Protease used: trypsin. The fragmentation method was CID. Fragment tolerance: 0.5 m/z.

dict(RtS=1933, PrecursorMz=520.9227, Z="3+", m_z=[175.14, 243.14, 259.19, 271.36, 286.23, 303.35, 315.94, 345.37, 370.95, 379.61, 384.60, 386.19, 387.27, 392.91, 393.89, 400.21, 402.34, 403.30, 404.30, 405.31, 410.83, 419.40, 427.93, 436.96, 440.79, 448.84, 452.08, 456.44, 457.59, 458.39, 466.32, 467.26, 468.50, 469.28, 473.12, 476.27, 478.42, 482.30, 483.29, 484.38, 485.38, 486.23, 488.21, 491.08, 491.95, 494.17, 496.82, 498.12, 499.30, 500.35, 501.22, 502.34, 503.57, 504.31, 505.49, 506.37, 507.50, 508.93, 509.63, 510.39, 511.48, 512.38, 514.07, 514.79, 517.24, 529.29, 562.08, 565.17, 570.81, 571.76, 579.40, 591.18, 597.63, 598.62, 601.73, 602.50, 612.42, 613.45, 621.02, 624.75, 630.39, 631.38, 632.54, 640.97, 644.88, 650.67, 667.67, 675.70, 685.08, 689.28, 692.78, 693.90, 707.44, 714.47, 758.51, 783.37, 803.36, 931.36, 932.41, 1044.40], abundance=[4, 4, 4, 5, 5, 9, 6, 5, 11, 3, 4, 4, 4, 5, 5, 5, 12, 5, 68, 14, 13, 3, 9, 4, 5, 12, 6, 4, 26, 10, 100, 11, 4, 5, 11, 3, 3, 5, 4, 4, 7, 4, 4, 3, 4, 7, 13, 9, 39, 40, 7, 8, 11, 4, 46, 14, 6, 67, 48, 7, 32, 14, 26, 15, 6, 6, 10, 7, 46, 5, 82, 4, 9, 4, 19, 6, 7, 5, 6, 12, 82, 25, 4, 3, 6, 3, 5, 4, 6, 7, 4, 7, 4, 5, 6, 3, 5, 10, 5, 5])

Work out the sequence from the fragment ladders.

The precursor's neutral mass is 1559.746 Da, given m/z 520.9227 and charge 3+.

y series, C-terminal residue first, counted from water plus a proton (19.018):
y1 175.14: +156.12 = R
y2 303.35: +128.21 = K/Q
y3 404.30: +100.95 = T
y5 630.39: +226.09 = perhaps E + P, or L/I + L/I (order unknown)
y6 758.51: +128.12 = K/Q
Mass difference, last y ion to MH+: 802.24 = a gap, not read here

Reading the b ions from the N-terminus, with a proton (1.007) as the start:
b(n) 400.21: +399.20 = a gap, not read here
b(n) 529.29: +129.08 = E
b(n) 689.28: +159.99 = C(+57.02)
b(n) 803.36: +114.08 = N
b(n) 931.36: +128.00 = K/Q
b(n) 1044.40: +113.04 = L/I

Between the cleavages of b 1044.40 and y 404.30, by the precursor mass: 113.06 = L/I

Combined: <gap 399.20>EC[Carbamidomethyl]N(K/Q)LLT(K/Q)R. These steps give only the mass of each gap. L = Leu or Ile.

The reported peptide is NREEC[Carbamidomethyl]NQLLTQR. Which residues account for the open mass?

The gap of 399.20 is NRE, calculated 399.187.
Total: 1559.747 Da calculated, 1559.746 Da from the precursor.

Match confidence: near certain, 99%
Fragment matches: 466.32: b7^2, 630.39: y5, 579.40: b9^2, 404.30: y3, 514.07: b8-H2O^2 or b8-NH3^2, 631.38: y5 isotope, 405.31: y3 isotope, 402.34: b6^2, 370.95: y6-H2O^2, 931.36: b7, 427.93: y7-H2O^2, 303.35: y2, 612.42: y5-H2O, 689.28: b5, 758.51: y6, 529.29: b4, 932.41: b7 isotope, 1044.40: b8, 803.36: b6, 400.21: b3, 243.14: a2, 175.14: y1